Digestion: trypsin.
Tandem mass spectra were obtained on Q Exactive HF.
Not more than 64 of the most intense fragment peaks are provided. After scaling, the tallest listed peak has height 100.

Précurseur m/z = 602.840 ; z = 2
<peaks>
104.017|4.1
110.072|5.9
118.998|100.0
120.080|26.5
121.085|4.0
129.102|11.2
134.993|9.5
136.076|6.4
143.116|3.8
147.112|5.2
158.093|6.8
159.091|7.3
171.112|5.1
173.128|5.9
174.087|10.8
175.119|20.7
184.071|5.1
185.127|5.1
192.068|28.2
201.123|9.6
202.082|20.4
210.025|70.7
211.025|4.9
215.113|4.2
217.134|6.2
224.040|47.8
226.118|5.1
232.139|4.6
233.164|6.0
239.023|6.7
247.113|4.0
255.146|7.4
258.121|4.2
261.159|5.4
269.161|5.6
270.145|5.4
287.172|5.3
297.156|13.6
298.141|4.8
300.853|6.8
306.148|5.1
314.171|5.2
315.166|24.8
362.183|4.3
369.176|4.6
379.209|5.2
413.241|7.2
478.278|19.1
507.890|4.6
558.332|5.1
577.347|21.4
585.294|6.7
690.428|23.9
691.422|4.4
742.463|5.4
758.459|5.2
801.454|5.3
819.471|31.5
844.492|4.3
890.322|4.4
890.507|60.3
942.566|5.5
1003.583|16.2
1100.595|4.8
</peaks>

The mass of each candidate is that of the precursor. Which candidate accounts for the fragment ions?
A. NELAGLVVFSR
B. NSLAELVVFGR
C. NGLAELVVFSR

Answer: B
b and y ions with a match: 1 for A, 11 for B and 1 for C.

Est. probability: 0.99
Ion assignments: 120.080 = Imm-F; 121.085 = Imm-F isotope; 158.093 = y1-NH3; 173.128 = internal-SL-CO; 174.087 = a2; 175.119 = y1; 184.071 = b2-H2O; 185.127 = internal-LA; 201.123 = internal-SL; 202.082 = b2; 215.113 = y2-NH3; 232.139 = y2; 287.172 = a3; 297.156 = b3-H2O; 298.141 = b3-NH3; 314.171 = internal-LAE; 315.166 = b3; 362.183 = y3-NH3; 369.176 = b4-NH3; 379.209 = y3; 413.241 = internal-AELV; 478.278 = y4; 577.347 = y5; 690.428 = y6; 801.454 = y7-H2O; 819.471 = y7; 890.507 = y8; 1003.583 = y9